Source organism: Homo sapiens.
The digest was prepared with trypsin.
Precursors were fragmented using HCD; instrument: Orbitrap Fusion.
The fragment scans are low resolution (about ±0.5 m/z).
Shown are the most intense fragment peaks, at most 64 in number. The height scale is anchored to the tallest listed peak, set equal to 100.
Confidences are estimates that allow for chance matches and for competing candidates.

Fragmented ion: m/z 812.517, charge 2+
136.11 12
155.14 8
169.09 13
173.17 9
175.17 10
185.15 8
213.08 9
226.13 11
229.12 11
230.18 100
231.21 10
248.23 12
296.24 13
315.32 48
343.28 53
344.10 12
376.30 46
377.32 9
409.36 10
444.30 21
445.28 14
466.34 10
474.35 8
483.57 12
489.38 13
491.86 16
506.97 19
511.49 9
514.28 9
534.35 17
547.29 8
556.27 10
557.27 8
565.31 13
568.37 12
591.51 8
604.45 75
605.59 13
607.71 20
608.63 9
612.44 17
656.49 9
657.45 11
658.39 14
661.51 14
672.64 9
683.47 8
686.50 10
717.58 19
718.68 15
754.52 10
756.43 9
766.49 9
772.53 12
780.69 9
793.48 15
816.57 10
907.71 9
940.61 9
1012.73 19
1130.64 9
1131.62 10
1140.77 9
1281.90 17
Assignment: (+229.16)-IPATPVVIPMK(+229.16)
Confidence in the match: high, 99%
Mods: a TMT 6/10/11-plex tag on the N-terminus and a TMT 6/10/11-plex tag on K11 | Elemental formula: C71[13C]8H136N14[15N]2O17S | Calculated monoisotopic mass: 1623.0199 Da | Bond coverage: 7 of 10 | From protein: Mediator of DNA damage checkpoint protein 1 (MDC1, Q14676) | Observed mass: 1623.019 Da | Stretches of unproven order: P2-A3, P5-V6, P9-M10
Labelled peaks: [(604.45, "y3"), (343.28, "b1"), (315.32, "a1"), (376.30, "y1"), (717.58, "y4"), (506.97, "y7^2"), (1012.73, "y7"), (612.44, "b4"), (1281.90, "y10"), (605.59, "y3 M+1"), (489.38, "y2-18"), (816.57, "y5"), (511.49, "b3"), (377.32, "y1 M+1"), (907.71, "b7")]